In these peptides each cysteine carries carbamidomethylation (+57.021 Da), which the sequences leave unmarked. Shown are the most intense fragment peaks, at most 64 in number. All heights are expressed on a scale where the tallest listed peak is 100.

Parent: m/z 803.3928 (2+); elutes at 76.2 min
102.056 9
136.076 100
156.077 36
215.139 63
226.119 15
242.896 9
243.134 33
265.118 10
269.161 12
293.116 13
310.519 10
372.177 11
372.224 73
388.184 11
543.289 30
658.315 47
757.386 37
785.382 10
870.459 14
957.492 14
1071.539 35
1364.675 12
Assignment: EIYENSLVDGNPQK
How sure: 99%
Modified residues: none; Chemical formula: C69H108N18O26; Calculated mass: 1604.7682 Da; Mass error: +1.8 ppm; Share of listed intensity explained: 83%; Bonds covered: 8 of 13; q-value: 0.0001; Neutral mass: 1604.771 Da; Order not fixed by the main ion series: E1-I2, Y3-E4, G10-N11, P12-K14
Fragment annotation: 372.224 y3; 543.289 y5; 658.315 y6; 757.386 y7; 870.459 y8; 957.492 y9; 1071.539 y10; 243.134 b2; 388.184 b3-H2O; 102.056 a1; 215.139 a2; 226.119 int(PQ); 265.118 int(YE-CO); 293.116 int(YE); 136.076 Y immonium

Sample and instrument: The proteins were cleaved with trypsin. Instrument = Q Exactive.